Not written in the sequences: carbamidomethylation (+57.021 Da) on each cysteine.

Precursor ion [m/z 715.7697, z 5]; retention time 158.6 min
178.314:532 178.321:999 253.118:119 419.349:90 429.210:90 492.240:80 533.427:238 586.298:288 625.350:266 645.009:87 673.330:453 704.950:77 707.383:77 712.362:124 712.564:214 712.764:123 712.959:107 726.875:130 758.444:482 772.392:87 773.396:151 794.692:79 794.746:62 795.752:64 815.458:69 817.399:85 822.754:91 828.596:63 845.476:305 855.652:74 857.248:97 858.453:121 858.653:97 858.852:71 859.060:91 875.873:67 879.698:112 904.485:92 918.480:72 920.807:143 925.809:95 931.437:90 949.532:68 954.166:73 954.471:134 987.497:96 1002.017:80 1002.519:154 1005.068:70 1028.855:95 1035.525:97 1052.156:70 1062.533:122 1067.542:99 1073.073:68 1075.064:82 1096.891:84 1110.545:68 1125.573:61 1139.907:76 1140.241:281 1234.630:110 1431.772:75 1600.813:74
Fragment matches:
1002.017 → y17++
925.809 → y24+++
931.437 → z8
1062.533 → z18++
822.754 → z21+++
1028.855 → z27+++
1600.813 → b29++
1067.542 → b29+++
492.240 → c5
817.399 → c8
954.471 → c9
1110.545 → c11
726.875 → c14++
1002.519 → c19++
987.497 → c26+++
1035.525 → c28+++
1096.891 → c30+++
1139.907 → c31+++
1125.573 → y19-H2O++
712.362 → p-NH3^5
712.564 → p-NH3^5 M+1
712.764 → p-NH3^5 M+2
712.959 → p-NH3^5 M+3
1140.241 → c31+++ M+1
Peptide: TATSNDPLHGVTLQHVLTTLVEHYEWSGLAER
Confidence in the match: 0.85
Modifications: none
Formula: C158H244N44O51
Cleavages seen: 13 of 31
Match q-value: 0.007
Neutral mass: 3573.812 Da
Order not shown by the fragments: T1-N5, D6-L8, G10-V11, T12-Q14, V16-T19, L20-Y24, E25-W26, S27-G28

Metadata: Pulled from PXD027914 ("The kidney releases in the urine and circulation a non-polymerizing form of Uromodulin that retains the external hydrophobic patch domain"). Proteolysis was carried out with trypsin. The spectra were recorded with EThcD fragmentation.